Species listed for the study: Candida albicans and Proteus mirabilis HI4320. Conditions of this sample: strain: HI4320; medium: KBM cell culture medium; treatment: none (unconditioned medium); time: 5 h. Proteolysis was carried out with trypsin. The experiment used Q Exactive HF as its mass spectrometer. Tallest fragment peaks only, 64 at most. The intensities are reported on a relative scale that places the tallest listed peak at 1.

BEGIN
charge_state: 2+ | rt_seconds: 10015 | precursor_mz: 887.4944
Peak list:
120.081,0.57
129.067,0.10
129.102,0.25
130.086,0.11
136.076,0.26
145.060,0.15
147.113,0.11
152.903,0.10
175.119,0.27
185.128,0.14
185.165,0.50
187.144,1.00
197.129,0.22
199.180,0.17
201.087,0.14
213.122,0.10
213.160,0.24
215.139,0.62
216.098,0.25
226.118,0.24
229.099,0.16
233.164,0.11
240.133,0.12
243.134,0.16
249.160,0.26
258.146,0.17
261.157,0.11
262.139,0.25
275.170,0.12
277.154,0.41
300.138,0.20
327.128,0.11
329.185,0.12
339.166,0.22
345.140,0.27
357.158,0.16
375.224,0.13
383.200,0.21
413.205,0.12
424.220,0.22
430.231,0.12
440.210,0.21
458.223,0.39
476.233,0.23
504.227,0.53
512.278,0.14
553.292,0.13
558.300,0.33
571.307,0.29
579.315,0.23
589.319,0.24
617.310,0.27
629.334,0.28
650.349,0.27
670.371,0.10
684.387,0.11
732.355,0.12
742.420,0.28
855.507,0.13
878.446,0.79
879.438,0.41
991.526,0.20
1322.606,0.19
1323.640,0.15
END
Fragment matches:
m/z 120.081: Imm-F
m/z 129.102: y1-H2O
m/z 130.086: y1-NH3
m/z 147.113: y1
m/z 185.165: a2
m/z 213.160: b2
m/z 216.098: internal SGA
m/z 262.139: y2
m/z 300.138: internal PMA
m/z 345.140: internal SGAE
m/z 357.158: internal PMAG
m/z 375.224: y3
m/z 504.227: internal PMAGF
m/z 579.315: y5
m/z 617.310: internal PMAGFI
m/z 650.349: y6
m/z 670.371: b7
m/z 878.446: y8
m/z 991.526: y9
Candidates:
* LVSGAELLIPMAGFIDK | 99%
Elemental formula: C82H136N18O23S; Calculated monoisotopic mass: 1772.9746 Da; Precursor mass error: -0.2 ppm; Share of listed intensity explained: 35%; Cleavages seen: 9 of 16; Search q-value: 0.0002; From protein: Valine--tRNA ligase (valS, B4F2M9); Position in protein: 880-896; Order taken from the database: L1-V2, S3-L7, P10-M11, G13-F14